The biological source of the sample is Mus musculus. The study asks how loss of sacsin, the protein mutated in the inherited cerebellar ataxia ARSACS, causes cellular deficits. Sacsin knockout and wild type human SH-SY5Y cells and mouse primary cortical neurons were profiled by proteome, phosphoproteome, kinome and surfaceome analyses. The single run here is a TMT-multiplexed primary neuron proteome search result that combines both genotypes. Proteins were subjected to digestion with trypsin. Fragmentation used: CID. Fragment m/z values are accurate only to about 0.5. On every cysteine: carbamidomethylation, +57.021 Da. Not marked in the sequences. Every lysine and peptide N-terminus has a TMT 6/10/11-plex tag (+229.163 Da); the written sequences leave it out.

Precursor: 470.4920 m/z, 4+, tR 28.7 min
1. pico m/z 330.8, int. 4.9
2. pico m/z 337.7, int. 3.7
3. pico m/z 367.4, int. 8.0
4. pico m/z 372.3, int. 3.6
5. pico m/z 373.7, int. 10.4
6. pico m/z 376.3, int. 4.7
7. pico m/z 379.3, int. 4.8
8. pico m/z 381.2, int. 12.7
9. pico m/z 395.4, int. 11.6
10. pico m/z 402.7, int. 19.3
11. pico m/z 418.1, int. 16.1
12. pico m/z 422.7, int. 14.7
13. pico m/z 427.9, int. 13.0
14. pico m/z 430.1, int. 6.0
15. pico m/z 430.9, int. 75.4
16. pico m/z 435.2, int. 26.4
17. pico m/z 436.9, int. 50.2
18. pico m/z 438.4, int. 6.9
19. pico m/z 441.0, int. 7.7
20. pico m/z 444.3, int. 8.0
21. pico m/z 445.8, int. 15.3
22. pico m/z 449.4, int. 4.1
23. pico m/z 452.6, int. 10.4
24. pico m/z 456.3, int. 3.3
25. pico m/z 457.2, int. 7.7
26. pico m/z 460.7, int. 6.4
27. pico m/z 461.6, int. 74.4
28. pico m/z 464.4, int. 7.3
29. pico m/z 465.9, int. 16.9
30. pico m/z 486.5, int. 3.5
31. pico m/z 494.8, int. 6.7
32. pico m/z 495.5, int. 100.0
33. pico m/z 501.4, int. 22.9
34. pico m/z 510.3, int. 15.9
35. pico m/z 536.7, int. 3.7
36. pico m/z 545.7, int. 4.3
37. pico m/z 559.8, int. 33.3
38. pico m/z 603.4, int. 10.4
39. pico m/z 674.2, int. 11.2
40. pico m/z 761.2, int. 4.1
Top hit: AEEDSEEAREQK
How sure: secure, 99%
Next best: none in contention
Formula: C71[13C]8H129N19[15N]2O31
Share of listed intensity explained: 57%
Backbone bonds with an ion: 6 of 11
From protein: Hsp90 co-chaperone Cdc37 (Cdc37, Q61081)
Residues: 137-148
Observed mass: 1877.939 Da
Stretches of unproven order: A1-D4, R9-Q11
Ion assignments: 495.5 is y6++, 430.9 is y5++, 436.9 is b6-H2O++, 559.8 is y7++, 501.4 is b7-H2O++, 402.7 is y8+++, 510.3 is b7++, 445.8 is b6++, 395.4 is y4++, 674.2 is b4, 603.4 is y8++, 373.7 is y7+++, 376.3 is y1, 545.7 is b8++